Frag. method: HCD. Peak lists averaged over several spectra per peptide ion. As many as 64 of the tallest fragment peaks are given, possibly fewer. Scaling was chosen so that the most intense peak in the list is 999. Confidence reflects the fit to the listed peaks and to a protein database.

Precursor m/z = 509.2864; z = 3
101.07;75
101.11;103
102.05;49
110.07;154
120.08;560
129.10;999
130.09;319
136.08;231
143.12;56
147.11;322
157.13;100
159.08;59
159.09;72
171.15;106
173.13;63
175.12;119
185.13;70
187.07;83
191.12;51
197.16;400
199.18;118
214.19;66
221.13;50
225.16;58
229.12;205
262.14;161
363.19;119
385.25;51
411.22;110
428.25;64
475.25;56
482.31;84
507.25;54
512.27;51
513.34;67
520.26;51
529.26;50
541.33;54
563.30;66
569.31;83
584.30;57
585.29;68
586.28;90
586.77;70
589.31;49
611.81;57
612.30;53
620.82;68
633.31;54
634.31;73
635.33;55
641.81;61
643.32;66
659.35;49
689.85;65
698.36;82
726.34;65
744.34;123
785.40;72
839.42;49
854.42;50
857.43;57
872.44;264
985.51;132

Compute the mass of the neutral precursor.
1524.837 Da, i.e. (m/z − 1.00728) × 3.

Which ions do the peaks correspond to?
147.11  y1
585.29  y5
698.36  y6
785.40  y7
872.44  y8
985.51  y9
428.25  b4
541.33  b5
129.10  y1-H2O
130.09  y1-NH3
854.42  y8-H2O
634.31  y12-NH3++
225.16  b2-NH3
411.22  b4-NH3
101.11  a1
214.19  a2
513.34  a5
385.25  int(AIIS)

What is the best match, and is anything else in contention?
- KIDAIISSLSITDK, carrying a sodium ion in place of a proton (+21.982 Da) at an undetermined site, probability 99%

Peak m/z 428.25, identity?
m/z 428.25 is b4: the first 4 residues (KIDA), charge 1+.

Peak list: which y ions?
y1, y5, y6, y7, y8 and y9.

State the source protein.
Lysine/arginine/ornithine-binding periplasmic protein (argT, P09551), residues 85 to 98.

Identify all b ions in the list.
b4 and b5.